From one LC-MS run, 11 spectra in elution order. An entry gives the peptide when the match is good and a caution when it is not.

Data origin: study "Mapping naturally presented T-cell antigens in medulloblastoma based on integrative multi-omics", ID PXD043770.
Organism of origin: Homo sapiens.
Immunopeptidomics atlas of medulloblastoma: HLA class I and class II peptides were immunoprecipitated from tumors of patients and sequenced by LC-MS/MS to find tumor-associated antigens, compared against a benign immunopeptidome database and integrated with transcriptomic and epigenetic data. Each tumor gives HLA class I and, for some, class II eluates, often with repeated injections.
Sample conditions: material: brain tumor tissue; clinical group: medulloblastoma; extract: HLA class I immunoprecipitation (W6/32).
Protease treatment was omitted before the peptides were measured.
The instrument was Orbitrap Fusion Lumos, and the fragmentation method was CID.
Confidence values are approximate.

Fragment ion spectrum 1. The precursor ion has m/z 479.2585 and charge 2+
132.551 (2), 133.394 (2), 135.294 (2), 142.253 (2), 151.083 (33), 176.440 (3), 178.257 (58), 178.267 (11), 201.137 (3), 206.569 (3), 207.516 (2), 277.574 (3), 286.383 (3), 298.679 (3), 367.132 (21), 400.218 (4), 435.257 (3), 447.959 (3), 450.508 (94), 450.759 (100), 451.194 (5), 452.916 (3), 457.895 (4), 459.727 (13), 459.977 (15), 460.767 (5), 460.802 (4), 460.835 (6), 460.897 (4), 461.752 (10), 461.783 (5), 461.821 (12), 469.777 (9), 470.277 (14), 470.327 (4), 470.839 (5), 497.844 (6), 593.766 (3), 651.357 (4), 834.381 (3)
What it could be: no confident match

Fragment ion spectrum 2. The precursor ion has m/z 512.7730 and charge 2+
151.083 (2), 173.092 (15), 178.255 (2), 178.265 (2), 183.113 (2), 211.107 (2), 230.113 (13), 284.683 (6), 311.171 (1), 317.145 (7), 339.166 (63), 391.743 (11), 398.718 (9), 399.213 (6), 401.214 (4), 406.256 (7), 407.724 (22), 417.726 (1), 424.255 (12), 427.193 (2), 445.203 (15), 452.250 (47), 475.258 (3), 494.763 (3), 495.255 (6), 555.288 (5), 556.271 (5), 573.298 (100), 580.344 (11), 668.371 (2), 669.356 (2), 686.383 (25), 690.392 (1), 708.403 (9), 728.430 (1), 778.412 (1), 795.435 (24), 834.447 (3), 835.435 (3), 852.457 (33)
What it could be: unidentified

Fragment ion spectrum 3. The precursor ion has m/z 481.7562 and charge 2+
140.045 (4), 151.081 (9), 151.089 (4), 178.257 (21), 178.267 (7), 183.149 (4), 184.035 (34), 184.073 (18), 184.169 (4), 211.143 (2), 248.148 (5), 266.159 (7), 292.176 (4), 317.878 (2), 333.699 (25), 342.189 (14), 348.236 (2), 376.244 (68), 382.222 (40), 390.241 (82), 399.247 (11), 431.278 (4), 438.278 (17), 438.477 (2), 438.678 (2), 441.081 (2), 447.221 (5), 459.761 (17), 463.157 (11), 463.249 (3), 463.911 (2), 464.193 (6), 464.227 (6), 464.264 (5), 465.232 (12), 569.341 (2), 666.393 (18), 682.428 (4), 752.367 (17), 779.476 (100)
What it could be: no reliable match

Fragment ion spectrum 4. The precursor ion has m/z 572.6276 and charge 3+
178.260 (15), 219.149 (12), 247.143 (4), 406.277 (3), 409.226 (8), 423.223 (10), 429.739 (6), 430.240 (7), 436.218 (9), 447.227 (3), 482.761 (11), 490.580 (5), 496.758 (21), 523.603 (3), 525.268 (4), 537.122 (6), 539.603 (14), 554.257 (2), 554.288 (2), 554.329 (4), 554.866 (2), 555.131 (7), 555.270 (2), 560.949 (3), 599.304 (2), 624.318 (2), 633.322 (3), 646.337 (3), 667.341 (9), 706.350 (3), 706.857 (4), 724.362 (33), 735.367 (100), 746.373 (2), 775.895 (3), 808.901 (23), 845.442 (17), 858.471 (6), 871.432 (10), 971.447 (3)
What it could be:
1) VFGFRTHFGGGKTTGF (confidence 99%)
Formula: C81H114N22O20
Calculated monoisotopic mass: 1714.8580 Da
Protein's organism: Homo sapiens
Fragment annotation: 735.367 y14^2, 724.362 y8, 808.901 y15^2, 496.758 b8^2, 845.442 b7, 539.603 y15^3, 219.149 a2, 423.223 b7^2, 871.432 y9, 436.218 y9^2, 667.341 y7, 490.580 y14^3, 247.143 b2, 525.268 b9^2, 706.857 y13^2, 633.322 y12^2, 706.350 y8-H2O, 775.895 b15^2, 646.337 b12^2, 624.318 y12-H2O^2, 555.270 y11^2

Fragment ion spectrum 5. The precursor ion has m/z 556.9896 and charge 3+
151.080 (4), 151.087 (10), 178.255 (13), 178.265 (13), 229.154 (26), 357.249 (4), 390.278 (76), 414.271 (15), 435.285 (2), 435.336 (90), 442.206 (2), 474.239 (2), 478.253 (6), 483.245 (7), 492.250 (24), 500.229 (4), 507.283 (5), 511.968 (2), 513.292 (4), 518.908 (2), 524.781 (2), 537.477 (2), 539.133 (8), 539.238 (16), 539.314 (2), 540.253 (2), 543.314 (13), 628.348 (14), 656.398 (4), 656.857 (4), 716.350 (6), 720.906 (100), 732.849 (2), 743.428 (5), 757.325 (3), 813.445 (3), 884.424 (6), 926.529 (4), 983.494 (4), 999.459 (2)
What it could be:
1) AEKLGGSAVISLEGKPL (confidence 90%)
Formula: C74H129N19O24
Calculated monoisotopic mass: 1667.9458 Da
Protein's organism: Homo sapiens
Fragment annotation: 720.906 b15^2, 229.154 y2, 414.271 y4, 628.348 b13^2, 543.314 y5, 743.428 y7, 507.283 b11^2, 357.249 y3, 926.529 b10, 656.857 b14^2, 656.398 y6, 813.445 b9

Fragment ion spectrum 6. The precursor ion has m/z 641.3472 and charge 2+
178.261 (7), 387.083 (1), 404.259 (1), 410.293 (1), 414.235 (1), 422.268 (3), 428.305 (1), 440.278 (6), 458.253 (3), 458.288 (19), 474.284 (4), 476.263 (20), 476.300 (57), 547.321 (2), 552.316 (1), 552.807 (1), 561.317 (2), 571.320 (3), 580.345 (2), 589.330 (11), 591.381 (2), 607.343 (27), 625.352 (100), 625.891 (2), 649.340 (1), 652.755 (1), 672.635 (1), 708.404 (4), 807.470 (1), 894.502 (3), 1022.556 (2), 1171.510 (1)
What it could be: no peptide assigned

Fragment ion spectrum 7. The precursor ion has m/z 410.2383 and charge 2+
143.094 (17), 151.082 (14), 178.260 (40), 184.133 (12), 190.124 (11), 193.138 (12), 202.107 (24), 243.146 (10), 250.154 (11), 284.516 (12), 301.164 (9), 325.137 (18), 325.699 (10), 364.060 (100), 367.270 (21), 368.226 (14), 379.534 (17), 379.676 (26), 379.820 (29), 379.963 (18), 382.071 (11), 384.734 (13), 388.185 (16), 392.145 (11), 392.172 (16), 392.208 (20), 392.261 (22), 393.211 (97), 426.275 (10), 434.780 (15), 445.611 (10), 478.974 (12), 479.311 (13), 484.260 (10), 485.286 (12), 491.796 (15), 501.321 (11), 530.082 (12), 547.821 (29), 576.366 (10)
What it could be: none found

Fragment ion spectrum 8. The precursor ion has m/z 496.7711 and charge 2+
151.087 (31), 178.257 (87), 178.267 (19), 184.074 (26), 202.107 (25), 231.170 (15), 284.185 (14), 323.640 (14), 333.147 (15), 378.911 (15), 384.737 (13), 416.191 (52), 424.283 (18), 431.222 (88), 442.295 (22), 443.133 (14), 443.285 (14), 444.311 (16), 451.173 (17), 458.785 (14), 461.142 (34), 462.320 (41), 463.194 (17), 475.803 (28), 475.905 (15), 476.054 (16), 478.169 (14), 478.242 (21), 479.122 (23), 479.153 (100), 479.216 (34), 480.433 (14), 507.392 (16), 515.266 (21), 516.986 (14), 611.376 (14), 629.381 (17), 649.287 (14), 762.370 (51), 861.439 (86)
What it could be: no reliable match

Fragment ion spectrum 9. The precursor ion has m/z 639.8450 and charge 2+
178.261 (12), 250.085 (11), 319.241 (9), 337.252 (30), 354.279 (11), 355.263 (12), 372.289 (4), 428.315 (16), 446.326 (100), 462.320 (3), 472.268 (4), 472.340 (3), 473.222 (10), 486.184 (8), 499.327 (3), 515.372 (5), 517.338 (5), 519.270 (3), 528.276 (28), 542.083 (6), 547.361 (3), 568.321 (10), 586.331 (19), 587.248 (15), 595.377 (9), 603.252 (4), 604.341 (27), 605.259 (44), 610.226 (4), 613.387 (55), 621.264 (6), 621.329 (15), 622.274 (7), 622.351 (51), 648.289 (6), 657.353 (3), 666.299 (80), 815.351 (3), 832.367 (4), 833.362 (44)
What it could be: none found

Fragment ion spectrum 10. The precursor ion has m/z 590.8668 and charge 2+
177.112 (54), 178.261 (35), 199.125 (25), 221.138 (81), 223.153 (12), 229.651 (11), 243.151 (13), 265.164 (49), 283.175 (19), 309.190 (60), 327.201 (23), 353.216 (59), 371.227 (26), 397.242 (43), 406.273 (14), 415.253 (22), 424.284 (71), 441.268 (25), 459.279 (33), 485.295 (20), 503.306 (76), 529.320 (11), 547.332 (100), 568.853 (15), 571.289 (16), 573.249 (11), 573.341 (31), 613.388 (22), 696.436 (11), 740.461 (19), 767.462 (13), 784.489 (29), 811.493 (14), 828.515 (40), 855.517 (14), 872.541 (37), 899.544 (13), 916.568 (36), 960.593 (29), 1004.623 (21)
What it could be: unidentified

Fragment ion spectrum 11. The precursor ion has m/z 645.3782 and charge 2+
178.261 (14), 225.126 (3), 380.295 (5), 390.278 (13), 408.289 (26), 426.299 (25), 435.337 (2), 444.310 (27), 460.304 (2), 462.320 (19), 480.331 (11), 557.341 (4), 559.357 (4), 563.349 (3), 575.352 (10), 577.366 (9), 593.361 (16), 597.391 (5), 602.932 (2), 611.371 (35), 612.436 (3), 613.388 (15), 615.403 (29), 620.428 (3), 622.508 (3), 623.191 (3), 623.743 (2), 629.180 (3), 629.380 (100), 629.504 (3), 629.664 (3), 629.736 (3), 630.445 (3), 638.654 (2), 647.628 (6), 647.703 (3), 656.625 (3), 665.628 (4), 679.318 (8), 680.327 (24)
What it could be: no reliable match